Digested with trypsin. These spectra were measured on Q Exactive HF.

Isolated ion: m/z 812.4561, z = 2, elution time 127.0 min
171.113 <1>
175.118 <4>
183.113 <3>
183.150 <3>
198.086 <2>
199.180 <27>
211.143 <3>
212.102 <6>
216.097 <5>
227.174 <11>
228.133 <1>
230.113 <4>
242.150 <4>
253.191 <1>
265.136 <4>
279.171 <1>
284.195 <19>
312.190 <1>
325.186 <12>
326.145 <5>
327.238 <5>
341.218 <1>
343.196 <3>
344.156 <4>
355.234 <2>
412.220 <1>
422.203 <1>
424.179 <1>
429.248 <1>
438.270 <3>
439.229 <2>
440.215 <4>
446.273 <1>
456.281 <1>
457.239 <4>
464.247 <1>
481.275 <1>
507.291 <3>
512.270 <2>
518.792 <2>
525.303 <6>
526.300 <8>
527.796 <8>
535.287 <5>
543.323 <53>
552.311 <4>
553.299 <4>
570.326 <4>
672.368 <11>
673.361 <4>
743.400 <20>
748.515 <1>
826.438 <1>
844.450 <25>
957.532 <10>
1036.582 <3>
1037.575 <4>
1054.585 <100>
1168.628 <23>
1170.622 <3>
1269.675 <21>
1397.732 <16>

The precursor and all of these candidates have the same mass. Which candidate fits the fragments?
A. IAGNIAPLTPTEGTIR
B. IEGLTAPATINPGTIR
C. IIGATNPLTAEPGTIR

C
How many b and y ions match? 3 for A, 3 for B and 17 for C.

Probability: 99%
Fragment assignments: 171.11 is internal IG | 175.12 is y(1) | 183.15 is internal PL-28 | 198.09 is internal TN-18 | 199.18 is a(2) | 211.14 is internal PL | 212.10 is internal NP | 216.10 is internal TN | 227.17 is b(2) | 230.11 is internal GAT | 242.15 is internal IGA | 284.20 is b(3) | 312.19 is internal PLT | 325.19 is internal NPL | 327.24 is a(4) | 343.20 is internal IGAT | 344.16 is internal GATN | 355.23 is b(4) | 429.25 is y(4)-17 | 438.27 is b(5)-18 | 446.27 is y(4) | 456.28 is b(5) | 512.27 is internal PLTAE | 518.79 is y(10)-18^2 | 526.30 is y(5)-17 | 527.80 is y(10)^2 | 543.32 is y(5) | 552.31 is b(6)-18 | 553.30 is b(6)-17 | 570.33 is b(6) | 672.37 is y(6) | 743.40 is y(7) | 826.44 is y(8)-18 | 844.45 is y(8) | 957.53 is y(9) | 1036.58 is y(10)-18 | 1054.59 is y(10) | 1168.63 is y(11) | 1269.68 is y(12) | 1397.73 is y(14)